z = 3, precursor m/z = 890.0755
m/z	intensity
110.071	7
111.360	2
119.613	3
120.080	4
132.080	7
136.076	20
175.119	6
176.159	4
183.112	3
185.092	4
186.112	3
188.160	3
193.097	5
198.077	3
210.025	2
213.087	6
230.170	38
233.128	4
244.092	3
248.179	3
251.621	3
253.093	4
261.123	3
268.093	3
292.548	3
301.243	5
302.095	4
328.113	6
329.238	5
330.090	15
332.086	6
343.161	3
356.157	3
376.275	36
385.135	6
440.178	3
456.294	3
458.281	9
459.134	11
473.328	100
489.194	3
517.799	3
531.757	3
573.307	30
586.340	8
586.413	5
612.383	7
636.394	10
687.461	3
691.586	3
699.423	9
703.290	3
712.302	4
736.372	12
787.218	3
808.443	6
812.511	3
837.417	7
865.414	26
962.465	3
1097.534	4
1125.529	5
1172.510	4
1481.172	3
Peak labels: [(376.275, "y1"), (473.328, "y2"), (636.394, "y3"), (808.443, "y5"), (329.238, "b1"), (458.281, "b2"), (573.307, "b3"), (736.372, "b4"), (865.414, "b5"), (962.465, "b6"), (1125.529, "b7"), (301.243, "a1"), (837.417, "a5"), (1097.534, "a7"), (185.092, "PD-CO internal"), (213.087, "PD internal"), (233.128, "PY-CO internal"), (261.123, "PY internal"), (328.113, "PDD internal"), (385.135, "PDDG internal"), (136.076, "Y immonium"), (230.170, "cleaved tag")]
ID: [TMT6plex]-VEDYEPYPDDGMGYGDYPK[TMT6plex]
Probability correct: 0.99
Chemical formula: C115[13C]8H172N22[15N]2O40S
Theoretical neutral mass: 2667.2092 Da
Error: -1.7 ppm
Share of listed intensity explained: 65%
Bonds covered: 11 of 18
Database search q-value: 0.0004
Protein match: NADH dehydrogenase [ubiquinone] 1 beta subcomplex subunit 8, mitochondrial (NDUFB8, O95169)
Stretches of unproven order: P8-Y14, G15-D16

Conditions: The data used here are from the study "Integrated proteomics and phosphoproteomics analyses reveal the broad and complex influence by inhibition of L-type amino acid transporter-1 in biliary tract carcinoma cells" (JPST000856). Species: Homo sapiens. The sample: strain: KKU-213; material: biliary tract cancer cells; extract: whole proteome. Digestion enzyme: trypsin. MS/MS acquired on Q Exactive.